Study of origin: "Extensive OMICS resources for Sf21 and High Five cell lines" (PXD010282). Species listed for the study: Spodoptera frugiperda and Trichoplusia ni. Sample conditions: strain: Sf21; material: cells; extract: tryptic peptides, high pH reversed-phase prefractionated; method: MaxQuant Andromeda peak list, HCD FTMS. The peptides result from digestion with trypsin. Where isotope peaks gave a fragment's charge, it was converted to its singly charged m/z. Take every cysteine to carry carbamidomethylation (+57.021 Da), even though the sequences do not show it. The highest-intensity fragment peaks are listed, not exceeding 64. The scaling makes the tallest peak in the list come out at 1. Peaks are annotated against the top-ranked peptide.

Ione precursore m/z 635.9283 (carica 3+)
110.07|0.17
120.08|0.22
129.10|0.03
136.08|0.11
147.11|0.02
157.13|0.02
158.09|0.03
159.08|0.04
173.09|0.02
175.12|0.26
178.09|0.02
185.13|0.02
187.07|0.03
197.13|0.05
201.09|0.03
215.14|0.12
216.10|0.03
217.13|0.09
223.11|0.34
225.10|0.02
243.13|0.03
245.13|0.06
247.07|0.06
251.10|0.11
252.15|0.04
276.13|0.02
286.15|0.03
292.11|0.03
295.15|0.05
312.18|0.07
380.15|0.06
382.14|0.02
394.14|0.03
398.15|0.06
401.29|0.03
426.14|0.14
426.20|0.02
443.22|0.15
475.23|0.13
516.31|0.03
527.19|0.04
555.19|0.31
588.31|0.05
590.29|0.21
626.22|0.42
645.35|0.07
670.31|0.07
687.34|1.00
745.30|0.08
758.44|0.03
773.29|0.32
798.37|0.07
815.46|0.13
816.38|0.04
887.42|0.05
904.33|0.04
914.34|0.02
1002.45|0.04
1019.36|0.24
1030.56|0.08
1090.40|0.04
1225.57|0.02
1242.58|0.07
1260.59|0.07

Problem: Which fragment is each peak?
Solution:
* 175.12 = y1+ +R
* 312.18 = y2+ +H
* 443.22 = y3+ +M
* 590.29 = y4+ +F
* 687.34 = y5+ +P
* 816.38 = y6+ +E
* 887.42 = y7+ +A
* 1002.45 = y8+ +D
* 426.14 = b3+ +[Acetyl]-MDH
* 555.19 = b4+ +E
* 626.22 = b5+ +A
* 773.29 = b6+ +F
* 904.33 = b7+ +M
* 1019.36 = b8+ +D
* 1090.40 = b9+ +A
* 158.09 = y1-NH3+
* 295.15 = y2-NH3+
* 670.31 = y5-NH3+
* 798.37 = y6-H2O+
* 398.15 = a3+
* 527.19 = a4+
* 745.30 = a6+
* 159.08 = int(DA-CO)
* 173.09 = int(EA-CO)
* 187.07 = int(DA)
* 201.09 = int(EA)
* 217.13 = int(PF-CO)
* 245.13 = int(PF)
* 247.07 = int(MD)
* 382.14 = int(DHE)
* 394.14 = int(FMD)
* 110.07 = Imm-H
* 120.08 = Imm-F

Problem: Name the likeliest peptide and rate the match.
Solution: [Acetyl]-MDHEAFMDAEPFMHR
Conf.: almost certain

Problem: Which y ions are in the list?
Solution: y1, y2, y3, y4, y5, y6, y7 and y8.

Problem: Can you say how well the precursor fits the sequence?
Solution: The calculated m/z equals 635.9287; accordingly, the error equals -0.7 ppm.